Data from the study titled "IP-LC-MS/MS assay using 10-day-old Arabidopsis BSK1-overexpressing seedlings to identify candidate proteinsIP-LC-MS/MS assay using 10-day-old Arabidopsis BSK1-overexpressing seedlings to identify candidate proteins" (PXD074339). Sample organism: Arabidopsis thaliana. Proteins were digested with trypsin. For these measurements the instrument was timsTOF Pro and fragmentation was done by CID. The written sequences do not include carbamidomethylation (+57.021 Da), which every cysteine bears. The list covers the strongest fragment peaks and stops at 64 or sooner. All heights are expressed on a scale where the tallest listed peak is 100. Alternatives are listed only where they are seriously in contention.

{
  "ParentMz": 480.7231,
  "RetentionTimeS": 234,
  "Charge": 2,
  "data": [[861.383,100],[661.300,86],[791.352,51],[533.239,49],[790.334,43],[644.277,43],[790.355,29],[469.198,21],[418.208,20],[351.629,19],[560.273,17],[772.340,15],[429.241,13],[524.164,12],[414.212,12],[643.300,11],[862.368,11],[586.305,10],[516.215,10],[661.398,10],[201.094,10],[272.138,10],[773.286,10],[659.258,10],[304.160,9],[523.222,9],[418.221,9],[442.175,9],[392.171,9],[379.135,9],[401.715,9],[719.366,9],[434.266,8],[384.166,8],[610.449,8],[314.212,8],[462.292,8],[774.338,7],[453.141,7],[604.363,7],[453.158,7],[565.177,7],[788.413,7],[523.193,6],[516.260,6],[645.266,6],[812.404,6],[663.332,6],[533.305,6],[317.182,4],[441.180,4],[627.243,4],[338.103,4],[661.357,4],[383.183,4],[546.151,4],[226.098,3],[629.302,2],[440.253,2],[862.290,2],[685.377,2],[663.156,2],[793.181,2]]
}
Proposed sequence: VAEQDNER
Probability correct: 99%
Modified residues: none
Elemental formula: C37H61N13O17
Precursor error: +0.8 ppm
Share of listed intensity explained: 44%
Order not fixed by the main ion series: E7-R8
Peaks accounted for:
- 304.16: y(2)
- 418.21: y(3)
- 533.24: y(4)
- 661.30: y(5)
- 790.33: y(6)
- 861.38: y(7)
- 516.22: y(4)-NH3
- 644.28: y(5)-NH3
- 772.34: y(6)-H2O